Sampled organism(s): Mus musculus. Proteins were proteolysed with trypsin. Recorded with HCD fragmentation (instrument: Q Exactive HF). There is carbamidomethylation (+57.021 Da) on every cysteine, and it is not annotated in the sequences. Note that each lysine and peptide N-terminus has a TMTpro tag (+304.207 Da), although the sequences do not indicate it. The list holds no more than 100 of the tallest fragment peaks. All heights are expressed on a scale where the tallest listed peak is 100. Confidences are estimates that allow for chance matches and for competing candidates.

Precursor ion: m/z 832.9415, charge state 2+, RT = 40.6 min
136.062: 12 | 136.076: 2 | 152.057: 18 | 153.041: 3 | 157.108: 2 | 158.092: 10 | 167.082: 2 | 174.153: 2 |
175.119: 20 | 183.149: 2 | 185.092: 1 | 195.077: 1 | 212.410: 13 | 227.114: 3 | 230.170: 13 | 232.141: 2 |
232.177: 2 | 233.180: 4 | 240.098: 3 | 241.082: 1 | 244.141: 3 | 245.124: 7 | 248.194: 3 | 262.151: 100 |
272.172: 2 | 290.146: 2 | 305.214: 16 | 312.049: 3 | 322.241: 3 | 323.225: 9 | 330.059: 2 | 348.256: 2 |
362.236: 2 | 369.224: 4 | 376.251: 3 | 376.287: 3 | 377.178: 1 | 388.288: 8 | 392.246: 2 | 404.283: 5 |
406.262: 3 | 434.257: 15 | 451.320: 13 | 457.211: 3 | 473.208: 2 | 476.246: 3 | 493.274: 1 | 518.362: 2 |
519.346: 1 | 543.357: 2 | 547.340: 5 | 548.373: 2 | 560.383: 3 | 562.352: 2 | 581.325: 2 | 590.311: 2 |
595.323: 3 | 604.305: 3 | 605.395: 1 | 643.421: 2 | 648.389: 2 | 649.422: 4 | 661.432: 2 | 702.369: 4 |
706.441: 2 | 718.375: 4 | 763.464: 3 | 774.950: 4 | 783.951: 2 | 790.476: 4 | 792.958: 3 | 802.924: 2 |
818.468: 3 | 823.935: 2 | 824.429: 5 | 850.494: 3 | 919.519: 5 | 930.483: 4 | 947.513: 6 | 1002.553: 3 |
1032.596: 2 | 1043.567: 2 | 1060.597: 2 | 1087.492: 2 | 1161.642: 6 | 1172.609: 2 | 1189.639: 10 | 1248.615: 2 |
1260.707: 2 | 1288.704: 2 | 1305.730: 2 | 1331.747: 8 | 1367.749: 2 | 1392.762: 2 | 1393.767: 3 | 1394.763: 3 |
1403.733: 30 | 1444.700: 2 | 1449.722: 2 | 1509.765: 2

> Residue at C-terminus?
Arginine (R)

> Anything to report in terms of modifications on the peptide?
No, nothing to report.

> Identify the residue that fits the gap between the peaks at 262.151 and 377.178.
Delta = 115.027; match: aspartate (D) (residue mass 115.027).

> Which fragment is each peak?
175.12 y1 +R; 262.15 y2 +S; 377.18 y3 +D; 476.25 y4 +V; 718.38 y6 +IE; 404.28 b1 +V; 560.38 b2 +R; 818.47 b4 +EE; 947.51 b5 +E; 1060.60 b6 +I; 1189.64 b7 +E; 595.32 b7^2+; 1288.70 b8 +V; 1403.73 b9 +D; 702.37 b9^2+; 157.11 y1-H2O; 158.09 y1-NH3; 244.14 y2-H2O; 245.12 y2-NH3; 1087.49 y9-H2O; 543.36 b2-NH3; 930.48 b5-NH3; 1043.57 b6-NH3; 1172.61 b7-NH3; 376.29 a1; 661.43 a3; 790.48 a4; 919.52 a5; 1032.60 a6; 1161.64 a7; 1260.71 a8; 823.94 p-H2O^2+; 824.43 p-NH3^2+; 305.21 tag ion

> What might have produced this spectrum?
VREEEIEVDSR [99%]

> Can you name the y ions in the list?
y1, y2, y3, y4 and y6.

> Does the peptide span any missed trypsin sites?
The enzyme failed to cut after R2, giving a count of 1.